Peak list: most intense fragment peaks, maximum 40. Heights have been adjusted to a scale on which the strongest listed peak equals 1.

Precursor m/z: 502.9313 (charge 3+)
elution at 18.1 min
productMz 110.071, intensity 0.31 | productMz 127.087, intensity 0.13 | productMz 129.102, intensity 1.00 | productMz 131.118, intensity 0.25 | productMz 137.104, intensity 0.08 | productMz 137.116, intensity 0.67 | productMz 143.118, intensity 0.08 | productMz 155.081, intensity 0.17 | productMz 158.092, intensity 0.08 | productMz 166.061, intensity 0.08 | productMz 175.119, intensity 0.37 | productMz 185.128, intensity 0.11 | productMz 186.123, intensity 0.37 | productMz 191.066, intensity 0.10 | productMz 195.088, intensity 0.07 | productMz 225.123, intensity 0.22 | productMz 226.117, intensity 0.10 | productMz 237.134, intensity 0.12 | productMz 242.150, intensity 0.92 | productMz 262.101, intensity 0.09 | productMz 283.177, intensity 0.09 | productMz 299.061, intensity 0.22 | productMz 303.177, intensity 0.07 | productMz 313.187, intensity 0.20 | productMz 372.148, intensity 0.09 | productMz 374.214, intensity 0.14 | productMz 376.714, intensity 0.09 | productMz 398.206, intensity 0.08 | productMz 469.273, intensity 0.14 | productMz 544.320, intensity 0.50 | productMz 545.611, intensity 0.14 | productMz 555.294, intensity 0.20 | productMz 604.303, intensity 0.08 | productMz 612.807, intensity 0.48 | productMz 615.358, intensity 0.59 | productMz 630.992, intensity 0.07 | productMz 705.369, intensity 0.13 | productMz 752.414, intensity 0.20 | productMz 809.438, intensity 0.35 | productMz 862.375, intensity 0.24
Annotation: 175.119 = y1 +R | 303.177 = y3 +GA | 374.214 = y4 +A | 544.320 = y6 +GL | 615.358 = y7 +A | 752.414 = y8 +H | 376.714 = y8 2+ | 809.438 = y9 +G | 469.273 = y10 2+ +K | 555.294 = y12 2+ +GD | 612.807 = y13 2+ +N[Deamidated] | 705.369 = y15 2+ +GK | 155.081 = b2 +PG | 283.177 = b3 +K | 398.206 = b4 +N[Deamidated] | 158.092 = y1-NH3 | 604.303 = y13-NH3 2+ | 127.087 = a2 | 185.128 = LA internal | 186.123 = GK internal | 195.088 = GH internal | 242.150 = AGL internal | 313.187 = AGLA internal | 110.071 = H immonium
Interpretation: PGKN[Deamidated]GDKGHAGLAGAR (high, 99%)
Modifications: deamidation on N4
Chemical formula: C62H103N23O21
Share of listed intensity explained: 62%
From protein: Collagen alpha-2(I) chain (COL1A2, P08123)

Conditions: The analysed material came from Homo sapiens. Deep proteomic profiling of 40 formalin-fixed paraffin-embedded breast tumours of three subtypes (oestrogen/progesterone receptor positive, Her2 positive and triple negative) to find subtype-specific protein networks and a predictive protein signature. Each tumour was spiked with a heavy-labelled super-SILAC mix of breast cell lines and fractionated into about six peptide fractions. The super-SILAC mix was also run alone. Conditions of this sample: material: breast tumour tissue (FFPE) spiked with super-SILAC mix. Fragmentation by HCD.